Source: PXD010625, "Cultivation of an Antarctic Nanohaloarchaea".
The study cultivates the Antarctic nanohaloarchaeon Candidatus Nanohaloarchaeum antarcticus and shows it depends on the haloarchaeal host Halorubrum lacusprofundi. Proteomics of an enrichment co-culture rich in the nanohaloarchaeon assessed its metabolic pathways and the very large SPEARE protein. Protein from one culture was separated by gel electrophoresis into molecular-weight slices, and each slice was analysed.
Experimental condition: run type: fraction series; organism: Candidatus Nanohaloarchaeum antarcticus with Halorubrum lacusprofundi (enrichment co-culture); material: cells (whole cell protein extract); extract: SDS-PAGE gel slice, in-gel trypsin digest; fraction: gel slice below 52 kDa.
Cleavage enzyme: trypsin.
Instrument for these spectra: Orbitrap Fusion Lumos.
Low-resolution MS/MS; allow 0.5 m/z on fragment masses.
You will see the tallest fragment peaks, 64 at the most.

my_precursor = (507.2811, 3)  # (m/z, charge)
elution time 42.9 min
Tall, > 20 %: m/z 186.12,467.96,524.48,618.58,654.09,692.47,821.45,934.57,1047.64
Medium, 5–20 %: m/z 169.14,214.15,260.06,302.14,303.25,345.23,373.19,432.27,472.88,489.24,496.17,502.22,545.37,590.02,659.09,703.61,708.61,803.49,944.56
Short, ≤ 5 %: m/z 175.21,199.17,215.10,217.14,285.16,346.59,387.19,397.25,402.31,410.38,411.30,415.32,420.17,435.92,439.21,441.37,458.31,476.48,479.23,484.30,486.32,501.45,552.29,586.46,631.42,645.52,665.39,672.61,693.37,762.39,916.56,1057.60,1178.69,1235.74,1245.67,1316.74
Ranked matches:
  NVAGMIIEFIEKR - high, 99%
Chemical formula: C68H114N18O19S
Monoisotopic mass: 1518.8228 Da
Intensity explained: 75%
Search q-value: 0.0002
Residues whose order the peaks leave open: none
Fragment assignments: 175.21 -> y1, 186.12 -> a2, 214.15 -> b2, 285.16 -> b3, 303.25 -> y2, 402.31 -> y6-H2O++, 411.30 -> y6++, 432.27 -> y3, 467.96 -> y7++, 479.23 -> b9-H2O++, 524.48 -> y8++, 545.37 -> y4, 586.46 -> b6, 590.02 -> y9++, 618.58 -> y10++, 654.09 -> y11++, 692.47 -> y5, 693.37 -> y5 isotope, 703.61 -> y12++, 803.49 -> y6-H2O, 821.45 -> y6, 916.56 -> y7-H2O, 934.57 -> y7, 1047.64 -> y8, 1178.69 -> y9, 1235.74 -> y10